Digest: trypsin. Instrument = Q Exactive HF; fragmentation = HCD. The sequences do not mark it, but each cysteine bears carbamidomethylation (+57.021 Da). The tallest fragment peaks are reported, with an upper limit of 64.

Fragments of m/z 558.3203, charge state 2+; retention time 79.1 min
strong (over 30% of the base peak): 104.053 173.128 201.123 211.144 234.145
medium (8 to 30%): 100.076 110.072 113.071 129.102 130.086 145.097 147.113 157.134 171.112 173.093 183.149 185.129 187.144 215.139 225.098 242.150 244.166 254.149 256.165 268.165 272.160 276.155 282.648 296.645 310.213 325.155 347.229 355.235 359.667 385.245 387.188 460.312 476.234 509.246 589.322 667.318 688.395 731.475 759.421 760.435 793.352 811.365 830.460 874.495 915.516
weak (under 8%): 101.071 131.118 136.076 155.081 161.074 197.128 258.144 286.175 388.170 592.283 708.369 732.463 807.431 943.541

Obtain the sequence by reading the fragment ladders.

Precursor: m/z 558.3203; charge: 2+; neutral mass: 1114.626 Da.

y ions read from the C-terminal end; the starting point is water plus a proton (19.018):
y1 147.113: +128.095 = K
y2 276.155: +129.042 = E
y4 476.234: +200.079 = a gap that may be A + E (this step gives no order)
y5 589.322: +113.088 = L/I
y6 688.395: +99.073 = V
y7 759.421: +71.026 = A
y8 830.460: +71.039 = A
y9 943.541: +113.081 = L/I
MH+ - last y ion: 172.09 = a gap that may be A + T (this step gives no order)

From a start of one proton (1.007), the b ions read from the N-terminal end:
b2 173.093: +172.086 = a gap that may be A + T (this step gives no order)
b3 286.175: +113.082 = L/I

These steps get as far as <172.086>LAAVL<200.079>EK, leaving the gaps open. Each L may be isoleucine.

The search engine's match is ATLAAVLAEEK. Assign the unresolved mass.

- AT: calculated 172.085, observed 172.086
- AE: calculated 200.080, observed 200.079
The peptide's calculated mass is 1114.623 Da.

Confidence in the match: 99%
Explained peaks: 147.113 y(1), 276.155 y(2), 476.234 y(4), 589.322 y(5), 688.395 y(6), 759.421 y(7), 830.460 y(8), 943.541 y(9), 173.093 b(2), 286.175 b(3), 129.102 y(1)-18, 130.086 y(1)-17, 258.144 y(2)-18, 387.188 y(3)-18, 388.170 y(3)-17, 155.081 b(2)-18, 268.165 b(3)-18, 145.097 a(2), 242.150 int. AAV, 256.165 int. LAA, 355.235 int. LAAV